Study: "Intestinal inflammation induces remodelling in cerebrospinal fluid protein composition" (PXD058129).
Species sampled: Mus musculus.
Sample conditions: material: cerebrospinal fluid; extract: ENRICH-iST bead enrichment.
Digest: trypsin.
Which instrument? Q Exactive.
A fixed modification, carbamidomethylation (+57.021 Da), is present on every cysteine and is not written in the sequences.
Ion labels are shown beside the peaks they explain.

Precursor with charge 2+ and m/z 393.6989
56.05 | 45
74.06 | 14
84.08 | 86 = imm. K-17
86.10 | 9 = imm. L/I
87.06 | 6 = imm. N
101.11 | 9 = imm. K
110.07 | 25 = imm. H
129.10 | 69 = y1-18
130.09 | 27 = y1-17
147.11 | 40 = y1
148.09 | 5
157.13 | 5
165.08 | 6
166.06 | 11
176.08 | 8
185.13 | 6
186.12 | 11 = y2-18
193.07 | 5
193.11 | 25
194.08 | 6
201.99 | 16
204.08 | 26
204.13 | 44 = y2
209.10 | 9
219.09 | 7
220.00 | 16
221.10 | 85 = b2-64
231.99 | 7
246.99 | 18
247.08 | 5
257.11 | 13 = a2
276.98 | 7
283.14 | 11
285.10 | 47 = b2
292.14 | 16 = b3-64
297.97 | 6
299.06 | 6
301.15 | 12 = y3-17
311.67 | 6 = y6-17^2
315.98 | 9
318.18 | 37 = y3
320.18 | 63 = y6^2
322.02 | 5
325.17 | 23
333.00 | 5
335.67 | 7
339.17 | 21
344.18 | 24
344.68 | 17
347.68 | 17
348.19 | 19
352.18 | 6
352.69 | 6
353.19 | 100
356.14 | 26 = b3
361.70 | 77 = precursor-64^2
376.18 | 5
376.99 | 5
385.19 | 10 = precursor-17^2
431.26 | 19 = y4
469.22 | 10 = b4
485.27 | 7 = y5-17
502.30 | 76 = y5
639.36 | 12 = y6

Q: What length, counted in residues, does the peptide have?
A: It contains 7 residues.

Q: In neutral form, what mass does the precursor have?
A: Applying (m/z − 1.00728) × 2 yields 785.383 Da.

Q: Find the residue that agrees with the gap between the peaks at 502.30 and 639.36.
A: The step is 137.06; histidine (H) has residue mass 137.06 and matches it.

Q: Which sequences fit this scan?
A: M(+15.99)HAINGK
Confidence: 99%

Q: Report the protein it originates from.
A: Hephaestin (Heph, Q9Z0Z4), residues 963 to 969 (other genes whose proteins hold it: 2).

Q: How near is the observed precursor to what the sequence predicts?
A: Error -2.7 ppm vs. calculated m/z 393.7000.